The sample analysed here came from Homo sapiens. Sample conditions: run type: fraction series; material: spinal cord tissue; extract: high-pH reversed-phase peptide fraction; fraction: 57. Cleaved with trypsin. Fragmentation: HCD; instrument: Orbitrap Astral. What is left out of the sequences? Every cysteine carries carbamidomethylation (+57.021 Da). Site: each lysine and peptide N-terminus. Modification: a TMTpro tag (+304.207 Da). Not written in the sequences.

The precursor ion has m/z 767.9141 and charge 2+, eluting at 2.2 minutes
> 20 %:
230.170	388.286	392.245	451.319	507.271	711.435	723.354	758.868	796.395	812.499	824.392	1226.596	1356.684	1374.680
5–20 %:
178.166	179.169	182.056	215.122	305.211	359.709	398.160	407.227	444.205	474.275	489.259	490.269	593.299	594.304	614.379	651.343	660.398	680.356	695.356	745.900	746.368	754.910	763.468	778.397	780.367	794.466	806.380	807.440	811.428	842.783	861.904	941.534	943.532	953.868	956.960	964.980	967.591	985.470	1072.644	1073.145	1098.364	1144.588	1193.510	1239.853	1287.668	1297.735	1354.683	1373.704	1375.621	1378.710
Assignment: SDSETPYK
Conf.: 0.99
Other possibilities: none in contention
Molecular formula: C55[13C]14H109N11[15N]4O23; Explained intensity: 40%; Bonds covered: 7 of 7; Species: Homo sapiens; Measured neutral mass: 1533.814 Da
Marked peaks:
305.211 cleaved tag
392.245 b1
451.319 y1
489.259 b2-H2O
507.271 b2
594.304 b3
614.379 y2
695.356 a4
711.435 y3
723.354 b4
794.466 y4-H2O
796.395 a5
806.380 b5-H2O
824.392 b5
941.534 y5